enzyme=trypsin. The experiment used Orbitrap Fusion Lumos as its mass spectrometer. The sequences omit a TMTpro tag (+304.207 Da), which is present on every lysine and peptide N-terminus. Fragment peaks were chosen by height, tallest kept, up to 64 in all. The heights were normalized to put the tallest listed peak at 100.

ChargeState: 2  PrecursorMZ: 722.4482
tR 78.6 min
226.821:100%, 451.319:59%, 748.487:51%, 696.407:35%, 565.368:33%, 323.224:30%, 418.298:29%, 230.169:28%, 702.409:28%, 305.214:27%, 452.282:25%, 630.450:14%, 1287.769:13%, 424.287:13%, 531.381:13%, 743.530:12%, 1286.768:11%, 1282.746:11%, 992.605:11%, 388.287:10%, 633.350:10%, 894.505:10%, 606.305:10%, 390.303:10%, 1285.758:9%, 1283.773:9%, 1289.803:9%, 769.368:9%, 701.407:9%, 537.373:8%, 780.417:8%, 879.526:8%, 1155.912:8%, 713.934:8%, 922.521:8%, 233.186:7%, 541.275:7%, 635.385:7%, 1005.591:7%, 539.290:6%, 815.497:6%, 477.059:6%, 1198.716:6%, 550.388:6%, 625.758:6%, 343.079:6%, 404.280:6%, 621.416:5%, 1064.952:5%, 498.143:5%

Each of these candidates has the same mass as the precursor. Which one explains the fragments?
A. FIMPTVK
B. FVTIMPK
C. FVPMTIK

Candidate A. Matched b and y ions: 9 for A, 3 for B and 3 for C.

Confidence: strong, 95%
Identified fragments: {"cleaved tag": 305.214, "a1": 424.287, "y1": 451.319, "b1": 452.282, "a2": 537.373, "y2": 550.388, "b2": 565.368, "b3": 696.407, "prec-NH3^2+": 713.934, "y4": 748.487, "y5": 879.526, "b5": 894.505, "y6": 992.605}